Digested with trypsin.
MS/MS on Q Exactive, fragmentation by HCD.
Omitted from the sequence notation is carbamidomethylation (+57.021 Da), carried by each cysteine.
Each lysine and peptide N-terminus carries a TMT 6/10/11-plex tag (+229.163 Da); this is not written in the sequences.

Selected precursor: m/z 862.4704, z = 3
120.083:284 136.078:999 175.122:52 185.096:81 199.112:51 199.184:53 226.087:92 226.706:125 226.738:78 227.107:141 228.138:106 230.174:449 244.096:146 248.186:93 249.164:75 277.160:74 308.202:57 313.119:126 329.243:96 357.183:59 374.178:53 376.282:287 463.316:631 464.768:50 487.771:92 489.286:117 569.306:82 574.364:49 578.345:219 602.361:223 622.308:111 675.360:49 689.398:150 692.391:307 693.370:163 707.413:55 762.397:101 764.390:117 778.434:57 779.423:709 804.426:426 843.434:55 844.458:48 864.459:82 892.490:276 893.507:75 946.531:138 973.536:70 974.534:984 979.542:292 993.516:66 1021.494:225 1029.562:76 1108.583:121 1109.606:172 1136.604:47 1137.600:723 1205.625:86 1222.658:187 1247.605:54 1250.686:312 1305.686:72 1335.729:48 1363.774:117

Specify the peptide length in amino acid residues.
19 residues long.

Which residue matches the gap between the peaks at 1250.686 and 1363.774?
With a residue mass of 113.084, leucine or isoleucine (L/I) matches the gap of 113.088.

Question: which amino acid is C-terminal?
It is lysine (K).

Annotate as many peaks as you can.
376.282 -> y1 +K; 463.316 -> y2 +S; 578.345 -> y3 +D; 692.391 -> y4 +N; 779.423 -> y5 +S; 979.542 -> y7 +SL; 1108.583 -> y8 +E; 1335.729 -> y10 +LN; 329.243 -> b1 +V; 602.361 -> b3 +CL; 689.398 -> b4 +S; 804.426 -> b5 +N[+0.9840]; 974.534 -> b7 +GI; 1137.600 -> b8 +Y; 1250.686 -> b9 +L; 1363.774 -> b10 +L; 675.360 -> y4-NH3; 762.397 -> y5-NH3; 843.434 -> b6-H2O; 574.364 -> a3; 946.531 -> a7; 1109.606 -> a8; 226.087 -> internal NE-H2O; 228.138 -> internal LN; 244.096 -> internal NE; 249.164 -> internal IY-CO; 277.160 -> internal IY; 357.183 -> internal LNE; 136.078 -> Imm-Y; 230.174 -> cleaved tag

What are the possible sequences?
VCLSN[+0.9840]GIYLLNESLSNDSK (confident)

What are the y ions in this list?
y1, y2, y3, y4, y5, y7, y8 and y10.

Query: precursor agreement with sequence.
Compared with the calculated m/z (862.4559), the error amounts to +16.8 ppm.

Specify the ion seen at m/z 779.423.
That peak, m/z 779.423, is y5: the last 5 residues (SNDSK), charge 1+.